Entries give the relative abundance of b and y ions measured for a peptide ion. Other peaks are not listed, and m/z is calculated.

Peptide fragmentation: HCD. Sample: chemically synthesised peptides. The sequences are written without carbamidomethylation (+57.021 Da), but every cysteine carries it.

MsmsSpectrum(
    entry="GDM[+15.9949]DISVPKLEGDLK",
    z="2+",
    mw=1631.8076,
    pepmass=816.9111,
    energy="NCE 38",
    masses=np.array([147.113, 173.056, 260.197, 320.091, 375.224, 432.245, 435.118, 450.263, 548.202, 561.288, 635.234, 657.369, 674.372, 802.467, 899.520, 998.588, 1085.620, 1198.704, 1313.731]),
    heights=np.array([315, 74, 430, 300, 42, 221, 454, 52, 49, 220, 19, 17, 265, 83, 999, 107, 280, 21, 18]),
    ann=["y1", "b2", "y2", "b3", "y3", "y4", "b4", "y8²⁺", "b5", "y5", "b6", "y12²⁺", "y6", "y7", "y8", "y9", "y10", "y11", "y12"]
)

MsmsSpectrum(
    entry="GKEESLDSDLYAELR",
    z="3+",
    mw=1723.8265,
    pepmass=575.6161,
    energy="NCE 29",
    masses=np.array([175.119, 186.124, 244.645, 288.203, 315.166, 326.177, 380.180, 382.719, 417.246, 423.696, 444.209, 481.209, 488.283, 531.241, 644.325, 651.346, 759.352, 764.430, 846.384, 879.457, 961.411, 966.489, 1074.495, 1081.516, 1237.558]),
    heights=np.array([70, 61, 9, 218, 12, 115, 25, 15, 226, 8, 48, 13, 846, 43, 67, 999, 111, 132, 39, 56, 503, 56, 174, 25, 11]),
    ann=["y1", "b2", "y4²⁺", "y2", "b3", "y5²⁺", "b7²⁺", "y6²⁺", "y3", "b8²⁺", "b4", "b9²⁺", "y4", "b5", "b6", "y5", "b7", "y6", "b8", "y7", "b9", "y8", "b10", "y9", "b11"]
)

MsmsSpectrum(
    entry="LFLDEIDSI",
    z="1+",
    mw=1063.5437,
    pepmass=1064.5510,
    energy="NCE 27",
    masses=np.array([219.134, 261.160, 334.161, 374.244, 447.245, 489.271, 576.288, 618.313, 691.314, 731.397, 804.399, 846.424, 933.456]),
    heights=np.array([61, 579, 50, 181, 51, 386, 78, 999, 72, 284, 91, 255, 117]),
    ann=["y2", "b2", "y3", "b3", "y4", "b4", "y5", "b5", "y6", "b6", "y7", "b7", "b8"]
)

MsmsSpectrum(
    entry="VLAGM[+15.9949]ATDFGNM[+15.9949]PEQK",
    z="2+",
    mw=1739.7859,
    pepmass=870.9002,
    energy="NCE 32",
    masses=np.array([147.113, 213.160, 275.171, 284.197, 341.218, 404.214, 488.254, 501.267, 648.302, 729.305, 762.345, 819.367, 966.435, 1081.462, 1182.510, 1253.547, 1457.604, 1528.641]),
    heights=np.array([117, 489, 165, 98, 79, 41, 60, 999, 260, 60, 105, 358, 321, 250, 267, 254, 98, 68]),
    ann=["y1", "b2", "y2", "b3", "b4", "y3", "b5", "y4", "y5", "y13²⁺", "y6", "y7", "y8", "y9", "y10", "y11", "y13", "y14"]
)

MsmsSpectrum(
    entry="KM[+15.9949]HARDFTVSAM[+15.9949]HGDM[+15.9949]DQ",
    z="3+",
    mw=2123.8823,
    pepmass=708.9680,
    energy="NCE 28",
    masses=np.array([147.076, 262.103, 276.138, 378.185, 409.139, 451.719, 502.243, 551.777, 581.187, 595.293, 630.811, 718.246, 772.858, 856.854, 858.883, 925.383, 932.400, 936.319, 989.914, 998.901, 1102.546]),
    heights=np.array([999, 118, 62, 57, 46, 60, 139, 175, 41, 81, 32, 54, 70, 43, 95, 131, 78, 37, 149, 86, 37]),
    ann=["y1", "y2", "b2", "b6²⁺", "y3", "b7²⁺", "b8²⁺", "b9²⁺", "y5", "b10²⁺", "b11²⁺", "y6", "b13²⁺", "y15²⁺", "b15²⁺", "y16²⁺", "b16²⁺", "y8", "b17²⁺", "y17²⁺", "b9"]
)

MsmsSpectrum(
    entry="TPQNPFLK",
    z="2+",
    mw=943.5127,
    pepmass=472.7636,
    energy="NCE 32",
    masses=np.array([147.113, 199.108, 260.197, 422.240, 441.209, 504.318, 618.361, 746.420, 843.472]),
    heights=np.array([425, 148, 176, 999, 66, 218, 211, 232, 85]),
    ann=["y1", "b2", "y2", "y7²⁺", "b4", "y4", "y5", "y6", "y7"]
)

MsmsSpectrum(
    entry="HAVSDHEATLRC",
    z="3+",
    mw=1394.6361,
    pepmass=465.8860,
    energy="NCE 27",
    masses=np.array([179.048, 209.103, 275.144, 308.172, 324.148, 335.150, 388.670, 395.204, 424.188, 443.714, 448.234, 474.712, 501.227, 510.231, 531.254, 544.743, 549.281, 594.277, 609.305, 620.318, 629.796, 647.290, 749.361, 886.420, 1001.447, 1088.479]),
    heights=np.array([74, 400, 17, 72, 999, 81, 955, 16, 307, 296, 137, 68, 48, 599, 21, 164, 403, 381, 25, 947, 501, 89, 464, 9, 8, 15]),
    ann=["y1", "b2", "y4²⁺", "b3", "b6²⁺", "y2", "b7²⁺", "b4", "b8²⁺", "y7²⁺", "y3", "b9²⁺", "y8²⁺", "b5", "b10²⁺", "y9²⁺", "y4", "y10²⁺", "b11²⁺", "y5", "y11²⁺", "b6", "y6", "y7", "y8", "y9"]
)

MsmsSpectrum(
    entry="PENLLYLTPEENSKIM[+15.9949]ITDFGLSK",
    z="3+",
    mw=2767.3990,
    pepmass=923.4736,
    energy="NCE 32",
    masses=np.array([147.113, 227.103, 234.145, 341.146, 347.229, 404.250, 454.230, 551.319, 567.314, 666.346, 730.377, 767.393, 843.461, 880.477, 912.956, 944.509, 963.480, 1020.022, 1027.513, 1101.554, 1140.597]),
    heights=np.array([103, 547, 380, 999, 55, 177, 724, 425, 265, 85, 142, 131, 59, 134, 311, 70, 252, 82, 103, 109, 144]),
    ann=["y1", "b2", "y2", "b3", "y3", "y4", "b4", "y5", "b5", "y6", "b6", "y7", "b7", "y8", "y16²⁺", "b8", "y17²⁺", "y18²⁺", "y9", "y19²⁺", "y10"]
)

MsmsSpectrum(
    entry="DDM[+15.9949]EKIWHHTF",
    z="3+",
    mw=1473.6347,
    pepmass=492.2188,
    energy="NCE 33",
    masses=np.array([166.086, 231.061, 267.134, 271.130, 364.169, 378.097, 404.193, 420.711, 484.759, 507.139, 536.232, 541.252, 549.280, 604.761, 622.798, 635.234, 655.285, 680.311, 727.331, 748.318, 840.415, 934.398, 968.510, 1071.456, 1097.553]),
    heights=np.array([999, 546, 794, 96, 210, 406, 908, 207, 234, 251, 24, 676, 364, 102, 403, 55, 105, 138, 445, 198, 213, 27, 44, 137, 24]),
    ann=["y1", "b2", "y2", "y4²⁺", "y5²⁺", "b3", "y3", "y6²⁺", "y7²⁺", "b4", "b8²⁺", "y4", "y8²⁺", "b9²⁺", "y9²⁺", "b5", "b10²⁺", "y10²⁺", "y5", "b6", "y6", "b7", "y7", "b8", "y8"]
)

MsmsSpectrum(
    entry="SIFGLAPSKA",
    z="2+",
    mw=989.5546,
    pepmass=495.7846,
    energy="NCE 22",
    masses=np.array([201.123, 218.150, 293.682, 305.182, 322.192, 348.192, 395.727, 402.235, 405.213, 451.261, 452.269, 473.272, 518.297, 586.356, 589.334, 643.377, 686.387, 773.419, 790.446, 901.514]),
    heights=np.array([444, 14, 6, 11, 2, 92, 464, 270, 58, 11, 11, 248, 58, 79, 51, 337, 4, 8, 999, 4]),
    ann=["b2", "y2", "y6²⁺", "y3", "y7²⁺", "b3", "y8²⁺", "y4", "b4", "b9²⁺", "y9²⁺", "y5", "b5", "y6", "b6", "y7", "b7", "b8", "y8", "b9"]
)

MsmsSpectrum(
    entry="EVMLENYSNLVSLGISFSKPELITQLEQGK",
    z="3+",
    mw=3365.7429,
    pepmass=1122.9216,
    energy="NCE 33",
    masses=np.array([147.113, 204.134, 229.118, 332.193, 360.159, 461.235, 473.243, 574.320, 602.285, 692.396, 702.378, 803.426, 916.510, 938.015, 1038.073, 1087.607, 1244.687, 1255.689, 1326.218, 1447.761, 1704.917]),
    heights=np.array([148, 158, 999, 245, 588, 258, 101, 207, 63, 81, 101, 284, 94, 101, 182, 120, 142, 549, 90, 119, 163]),
    ann=["y1", "y2", "b2", "y3", "b3", "y4", "b4", "y5", "b5", "y12²⁺", "y6", "y7", "y8", "y17²⁺", "y19²⁺", "y20²⁺", "y23²⁺", "y11", "y24²⁺", "y26²⁺", "y15"]
)

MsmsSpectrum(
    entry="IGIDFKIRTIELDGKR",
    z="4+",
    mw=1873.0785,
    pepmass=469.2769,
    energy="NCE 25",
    masses=np.array([159.092, 171.113, 175.119, 180.621, 238.135, 284.197, 294.677, 303.214, 359.198, 360.235, 363.212, 399.224, 400.907, 429.587, 443.605, 466.264, 467.282, 472.290, 475.262, 492.628, 522.814, 530.970, 544.315, 568.665, 579.356, 587.672, 588.346, 600.857, 643.877, 664.904, 700.419, 717.389, 738.438, 757.932, 795.952]),
    heights=np.array([1, 59, 19, 142, 58, 9, 98, 3, 2, 24, 2, 36, 4, 18, 10, 5, 7, 4, 82, 157, 9, 201, 9, 224, 6, 999, 340, 20, 102, 13, 13, 6, 12, 57, 19]),
    ann=["y4³⁺", "b2", "y1", "y3²⁺", "y4²⁺", "b3", "y5²⁺", "y2", "y6²⁺", "y3", "y9³⁺", "b4", "y10³⁺", "b11³⁺", "y11³⁺", "y8²⁺", "b12³⁺", "b8²⁺", "y4", "y12³⁺", "b9²⁺", "y13³⁺", "y9²⁺", "y14³⁺", "b10²⁺", "y15³⁺", "y5", "y10²⁺", "b11²⁺", "y11²⁺", "b12²⁺", "y6", "y12²⁺", "b13²⁺", "y13²⁺"]
)

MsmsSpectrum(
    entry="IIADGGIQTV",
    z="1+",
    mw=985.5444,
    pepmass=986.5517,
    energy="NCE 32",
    masses=np.array([118.086, 219.134, 227.175, 298.213, 347.193, 413.239, 460.277, 470.261, 527.282, 574.320, 640.366, 689.346, 760.384, 768.425, 869.473, 873.468]),
    heights=np.array([130, 44, 327, 93, 230, 137, 21, 50, 999, 19, 241, 18, 32, 91, 27, 13]),
    ann=["y1", "y2", "b2", "b3", "y3", "b4", "y4", "b5", "b6", "y6", "b7", "y7", "y8", "b8", "b9", "y9"]
)